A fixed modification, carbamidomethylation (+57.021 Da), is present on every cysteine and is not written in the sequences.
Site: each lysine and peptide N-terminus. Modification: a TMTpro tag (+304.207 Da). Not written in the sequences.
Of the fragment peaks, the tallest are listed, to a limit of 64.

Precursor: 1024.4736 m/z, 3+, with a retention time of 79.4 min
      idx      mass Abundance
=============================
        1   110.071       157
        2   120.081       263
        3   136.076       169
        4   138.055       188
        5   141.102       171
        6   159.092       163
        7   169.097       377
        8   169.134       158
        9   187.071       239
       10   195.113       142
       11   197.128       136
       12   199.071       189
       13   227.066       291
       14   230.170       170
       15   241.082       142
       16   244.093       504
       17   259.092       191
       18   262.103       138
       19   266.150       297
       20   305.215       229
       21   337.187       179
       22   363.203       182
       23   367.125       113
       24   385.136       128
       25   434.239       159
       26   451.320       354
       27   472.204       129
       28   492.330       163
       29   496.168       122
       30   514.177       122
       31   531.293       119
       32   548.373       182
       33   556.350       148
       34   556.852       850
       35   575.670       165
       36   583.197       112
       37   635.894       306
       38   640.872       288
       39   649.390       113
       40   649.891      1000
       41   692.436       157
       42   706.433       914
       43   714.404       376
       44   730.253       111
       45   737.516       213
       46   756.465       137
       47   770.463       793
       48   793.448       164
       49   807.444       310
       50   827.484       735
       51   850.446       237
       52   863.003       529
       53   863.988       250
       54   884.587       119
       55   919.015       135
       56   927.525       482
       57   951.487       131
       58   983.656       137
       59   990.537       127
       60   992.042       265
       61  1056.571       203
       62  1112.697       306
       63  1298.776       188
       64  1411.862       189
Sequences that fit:
  KFVEWLQNAEEESES(+79.97)EGEEN, probability 0.70
  KFVEWLQNAEEES(+79.97)ESEGEEN, probability 0.30
Observed mass: 3070.399 Da
Peak identities for the first candidate: {"649.891": "b5++", "706.433": "b6++", "556.852": "b4++", "770.463": "b7++", "827.484": "b8++", "863.003": "b9++", "244.093": "y2-H2O", "927.525": "b10++", "1112.697": "b4", "992.042": "b11++", "120.081": "imm(F)", "187.071": "internal-EG", "305.215": "tag ion", "737.516": "b1", "1056.571": "b12++", "259.092": "internal-EE", "1411.862": "b6", "1298.776": "b5", "159.092": "imm(W)", "492.330": "b3++", "241.082": "internal-EE-H2O", "262.103": "y2", "983.656": "b3", "919.015": "b10-NH3++", "884.587": "b2"}

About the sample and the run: The sample was taken from Homo sapiens. The protein sample was treated with trypsin for digestion. Recorded with HCD fragmentation (instrument: Orbitrap Exploris 480).